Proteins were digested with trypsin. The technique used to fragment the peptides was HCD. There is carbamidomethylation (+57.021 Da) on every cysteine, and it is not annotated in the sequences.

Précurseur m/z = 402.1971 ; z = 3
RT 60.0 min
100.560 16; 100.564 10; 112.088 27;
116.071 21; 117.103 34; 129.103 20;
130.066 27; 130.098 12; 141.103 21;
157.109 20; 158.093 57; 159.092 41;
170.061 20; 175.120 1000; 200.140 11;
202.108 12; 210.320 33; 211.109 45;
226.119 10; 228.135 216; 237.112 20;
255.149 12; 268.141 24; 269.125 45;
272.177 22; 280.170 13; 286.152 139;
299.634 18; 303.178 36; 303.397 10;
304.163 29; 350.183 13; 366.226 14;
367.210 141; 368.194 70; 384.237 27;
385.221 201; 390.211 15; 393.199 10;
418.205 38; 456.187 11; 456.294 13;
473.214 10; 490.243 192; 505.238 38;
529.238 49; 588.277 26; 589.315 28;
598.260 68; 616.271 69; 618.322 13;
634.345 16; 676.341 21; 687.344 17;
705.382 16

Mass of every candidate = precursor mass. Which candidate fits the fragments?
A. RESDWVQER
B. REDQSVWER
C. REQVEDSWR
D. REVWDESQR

The answer is B. Per candidate, the matched b and y ions number 3 for A, 8 for B, 2 for C and 5 for D.

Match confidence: confident
Labelled peaks: imm(R-NH3) (112.088) | y1-H2O (157.109) | y1-NH3 (158.093) | imm(W) (159.092) | y1 (175.120) | y3-NH3(2+) (237.112) | b2-H2O (268.141) | b2-NH3 (269.125) | b2 (286.152) | b5-H2O(2+) (299.634) | y2 (304.163) | y3-NH3 (473.214) | y3 (490.243) | b4 (529.238) | a5 (588.277) | y4 (589.315) | b5-H2O (598.260) | b5 (616.271) | y5 (676.341)